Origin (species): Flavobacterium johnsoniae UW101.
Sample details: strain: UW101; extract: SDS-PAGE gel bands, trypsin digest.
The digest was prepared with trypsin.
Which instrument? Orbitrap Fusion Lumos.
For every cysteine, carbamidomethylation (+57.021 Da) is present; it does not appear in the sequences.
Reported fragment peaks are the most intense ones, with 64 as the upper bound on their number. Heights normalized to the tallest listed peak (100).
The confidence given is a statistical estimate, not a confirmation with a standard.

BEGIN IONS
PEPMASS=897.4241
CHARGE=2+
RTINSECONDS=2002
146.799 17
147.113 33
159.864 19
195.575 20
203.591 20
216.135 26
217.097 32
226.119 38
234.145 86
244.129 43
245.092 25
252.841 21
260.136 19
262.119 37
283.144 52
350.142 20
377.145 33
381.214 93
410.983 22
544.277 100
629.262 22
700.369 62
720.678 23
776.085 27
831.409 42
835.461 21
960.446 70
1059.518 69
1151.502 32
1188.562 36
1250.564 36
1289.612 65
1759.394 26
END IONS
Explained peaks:
147.11 y1
216.14 y2-H2O
234.15 y2
244.13 internal-DK
245.09 b2-NH3
262.12 b2
377.15 b3
381.21 y3
544.28 y4
700.37 y6
831.41 y7
960.45 y8
1059.52 y9
1151.50 b10
1188.56 y10
1250.56 b11
1289.61 y11
Likeliest peptide: FNDKTEVEMGVYFSK
Certainty: almost certain
Formula: C81H120N18O26S
Matched intensity: 69%
Protein match: Hypothetical lipoprotein (Fjoh_1698, A5FJ83)
Location: 407-421
Taxon: Flavobacterium johnsoniae
Neutral mass: 1792.834 Da